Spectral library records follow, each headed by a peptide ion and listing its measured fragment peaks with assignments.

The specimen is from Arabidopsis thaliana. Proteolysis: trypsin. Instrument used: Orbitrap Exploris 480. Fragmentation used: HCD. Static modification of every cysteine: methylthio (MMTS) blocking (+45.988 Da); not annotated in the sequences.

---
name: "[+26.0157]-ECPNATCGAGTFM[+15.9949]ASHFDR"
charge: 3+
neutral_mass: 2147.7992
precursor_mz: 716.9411
ms2:
  120.081: 20  # immonium F
  122.010: 11
  128.071: 8  # a1
  129.103: 21
  136.076: 32
  147.113: 8
  148.025: 28
  148.043: 9
  173.129: 21
  175.119: 24  # y1
  184.109: 9  # int PN-CO
  186.088: 7  # int NA
  212.104: 44  # int PN
  227.301: 10
  249.161: 18
  259.057: 7
  277.068: 100  # a2
  283.141: 26  # int PNA
  290.147: 7  # y2
  305.063: 29  # b2
  339.168: 8
  366.177: 9
  384.189: 7  # int PNAT
  437.215: 15  # y3
  471.295: 8
  513.728: 5  # y8²⁺
  560.764: 5  # y10-CH4SO²⁺
  574.275: 18  # y4
  592.763: 8  # y10²⁺
  615.590: 6  # y17³⁺
  624.793: 6  # y12-CH4SO²⁺
  656.793: 12  # y12²⁺
  659.374: 8
  661.306: 22  # y5
  699.293: 7  # y13-CH4SO²⁺
  731.291: 14  # y13²⁺
  732.346: 28  # y6
  749.815: 6  # y14-CH4SO²⁺
  755.954: 6
  758.439: 9
  781.814: 8  # y14²⁺
  815.382: 18  # y7-CH4SO
  817.326: 6  # y15²⁺
  871.528: 9
  874.358: 5  # y16²⁺
  879.377: 13  # y7
  890.884: 7  # y17-CH4SO²⁺
  922.882: 13  # y17²⁺
  962.449: 14  # y8-CH4SO
  1026.448: 13  # y8
  1063.496: 6  # y9-CH4SO
  1120.522: 18  # y10-CH4SO
  1127.498: 6  # y9
  1156.464: 13
  1184.518: 16  # y10
  1191.560: 6  # y11-CH4SO
  1232.571: 8
  1248.584: 11  # y12-CH4SO
  1305.682: 9
  1312.578: 12  # y12
  1397.581: 12  # y13-CH4SO
  1461.573: 9  # y13
  1498.634: 6  # y14-CH4SO
  1562.629: 6  # y14
ID confidence: 90%